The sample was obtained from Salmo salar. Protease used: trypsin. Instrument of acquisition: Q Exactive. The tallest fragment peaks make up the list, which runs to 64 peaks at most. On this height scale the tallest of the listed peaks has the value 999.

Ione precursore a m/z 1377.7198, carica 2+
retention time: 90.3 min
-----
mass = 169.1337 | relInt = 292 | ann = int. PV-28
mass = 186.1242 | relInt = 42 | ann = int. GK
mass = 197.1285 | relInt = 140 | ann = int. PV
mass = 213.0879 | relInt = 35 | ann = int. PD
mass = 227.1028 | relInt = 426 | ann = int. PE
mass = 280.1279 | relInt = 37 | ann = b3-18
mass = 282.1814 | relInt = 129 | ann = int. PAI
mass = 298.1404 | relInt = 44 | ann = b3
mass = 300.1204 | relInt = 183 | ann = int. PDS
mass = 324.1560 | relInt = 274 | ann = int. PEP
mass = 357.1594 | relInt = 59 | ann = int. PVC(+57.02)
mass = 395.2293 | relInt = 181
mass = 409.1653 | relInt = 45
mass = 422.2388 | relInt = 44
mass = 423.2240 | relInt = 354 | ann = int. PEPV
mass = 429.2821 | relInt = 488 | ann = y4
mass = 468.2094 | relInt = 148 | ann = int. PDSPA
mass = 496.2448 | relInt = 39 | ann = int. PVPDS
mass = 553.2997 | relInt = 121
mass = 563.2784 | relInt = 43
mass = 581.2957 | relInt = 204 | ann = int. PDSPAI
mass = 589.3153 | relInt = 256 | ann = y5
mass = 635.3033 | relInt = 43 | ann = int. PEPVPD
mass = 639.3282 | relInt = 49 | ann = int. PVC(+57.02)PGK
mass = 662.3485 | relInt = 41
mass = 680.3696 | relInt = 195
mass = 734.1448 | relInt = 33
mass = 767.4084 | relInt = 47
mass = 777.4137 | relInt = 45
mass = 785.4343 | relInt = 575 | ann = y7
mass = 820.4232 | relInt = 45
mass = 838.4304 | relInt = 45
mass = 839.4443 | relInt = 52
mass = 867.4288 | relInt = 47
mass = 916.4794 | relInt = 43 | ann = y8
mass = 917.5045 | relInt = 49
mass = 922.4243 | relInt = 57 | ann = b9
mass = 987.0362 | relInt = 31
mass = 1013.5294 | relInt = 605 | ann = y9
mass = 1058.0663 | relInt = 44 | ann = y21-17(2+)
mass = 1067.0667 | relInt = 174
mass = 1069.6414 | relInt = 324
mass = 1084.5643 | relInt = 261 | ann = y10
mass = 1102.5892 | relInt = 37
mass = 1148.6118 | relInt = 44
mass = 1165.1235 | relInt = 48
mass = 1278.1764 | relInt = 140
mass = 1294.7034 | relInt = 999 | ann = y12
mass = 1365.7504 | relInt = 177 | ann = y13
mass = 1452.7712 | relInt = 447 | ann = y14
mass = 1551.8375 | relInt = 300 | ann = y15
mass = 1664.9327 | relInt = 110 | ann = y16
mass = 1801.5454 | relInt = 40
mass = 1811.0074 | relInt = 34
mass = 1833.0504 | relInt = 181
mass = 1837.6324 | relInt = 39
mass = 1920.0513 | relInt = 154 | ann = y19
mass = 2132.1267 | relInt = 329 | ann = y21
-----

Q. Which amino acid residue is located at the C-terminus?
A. K (lysine).

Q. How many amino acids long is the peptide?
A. Number of residues: 27.

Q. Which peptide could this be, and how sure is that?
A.
  EAPEPVPDSPAIVSAPLAPMPVC(+57.02)PGKK (0.99)

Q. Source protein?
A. Alpha-2-HS-glycoprotein 2 (ahsg2, A0A1S3R078), residues 349 to 375.